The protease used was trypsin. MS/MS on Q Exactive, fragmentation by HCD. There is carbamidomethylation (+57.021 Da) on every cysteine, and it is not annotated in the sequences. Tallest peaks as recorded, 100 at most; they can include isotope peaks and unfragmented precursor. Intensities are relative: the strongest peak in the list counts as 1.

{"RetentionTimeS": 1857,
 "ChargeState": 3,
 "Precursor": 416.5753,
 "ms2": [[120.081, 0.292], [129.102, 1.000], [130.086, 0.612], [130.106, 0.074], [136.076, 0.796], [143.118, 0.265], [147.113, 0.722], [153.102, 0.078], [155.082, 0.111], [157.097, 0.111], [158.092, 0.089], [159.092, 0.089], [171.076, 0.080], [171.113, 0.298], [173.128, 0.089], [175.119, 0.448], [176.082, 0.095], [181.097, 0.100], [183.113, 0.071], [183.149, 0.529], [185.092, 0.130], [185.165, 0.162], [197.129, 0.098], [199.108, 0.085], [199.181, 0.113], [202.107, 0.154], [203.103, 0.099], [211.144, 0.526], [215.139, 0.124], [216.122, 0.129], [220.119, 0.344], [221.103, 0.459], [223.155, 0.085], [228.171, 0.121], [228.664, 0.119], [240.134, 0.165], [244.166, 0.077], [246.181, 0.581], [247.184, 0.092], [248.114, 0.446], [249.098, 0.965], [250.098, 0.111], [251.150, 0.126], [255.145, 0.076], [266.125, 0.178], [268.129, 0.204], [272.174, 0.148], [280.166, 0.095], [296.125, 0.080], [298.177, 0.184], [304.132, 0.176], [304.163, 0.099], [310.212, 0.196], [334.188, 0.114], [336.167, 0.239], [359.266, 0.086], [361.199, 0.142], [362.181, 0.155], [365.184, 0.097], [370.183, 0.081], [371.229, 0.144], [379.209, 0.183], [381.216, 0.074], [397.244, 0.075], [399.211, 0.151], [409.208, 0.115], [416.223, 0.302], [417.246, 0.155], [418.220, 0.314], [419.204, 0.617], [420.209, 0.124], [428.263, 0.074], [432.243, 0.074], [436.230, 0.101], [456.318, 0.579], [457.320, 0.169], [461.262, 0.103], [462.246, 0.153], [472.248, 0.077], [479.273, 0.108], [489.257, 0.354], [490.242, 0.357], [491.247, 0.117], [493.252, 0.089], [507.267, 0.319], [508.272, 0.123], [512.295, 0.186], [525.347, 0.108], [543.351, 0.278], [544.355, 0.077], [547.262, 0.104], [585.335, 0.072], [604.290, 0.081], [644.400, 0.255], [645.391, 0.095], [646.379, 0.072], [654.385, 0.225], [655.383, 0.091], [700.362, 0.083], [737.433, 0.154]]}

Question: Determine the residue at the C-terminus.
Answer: K = lysine.

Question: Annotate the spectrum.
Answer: 147.113 = y1; 246.181 = y2; 359.266 = y3; 456.318 = y4; 228.664 = y4^2; 543.351 = y5; 644.400 = y6; 371.229 = y7^2; 266.125 = b2; 379.209 = b3; 436.230 = b4; 507.267 = b5; 129.102 = y1-H2O; 130.086 = y1-NH3; 228.171 = y2-H2O; 248.114 = b2-H2O; 249.098 = b2-NH3; 361.199 = b3-H2O; 362.181 = b3-NH3; 418.220 = b4-H2O; 419.204 = b4-NH3; 489.257 = b5-H2O; 490.242 = b5-NH3; 479.273 = a5; 143.118 = internal IG-CO; 157.097 = internal SP-CO; 171.113 = internal IG; 181.097 = internal PT-H2O; 183.149 = internal PI-CO; 185.092 = internal SP; 199.108 = internal PT; 211.144 = internal PI; 223.155 = internal HI-CO; 251.150 = internal HI; 280.166 = internal SPI-H2O; 298.177 = internal SPI; 310.212 = internal PIV; 397.244 = internal SPIV; 130.106 = y1-H2O 13C; 247.184 = y2 13C; 420.209 = b4-NH3 13C; 457.320 = y4 13C; 491.247 = b5-NH3 13C; 508.272 = b5 13C; 544.355 = y5 13C

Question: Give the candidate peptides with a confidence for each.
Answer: QHIGAPTSPIVK - very high, 99%

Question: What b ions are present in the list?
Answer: b2, b3, b4 and b5.

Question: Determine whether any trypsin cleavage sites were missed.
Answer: Count: 0.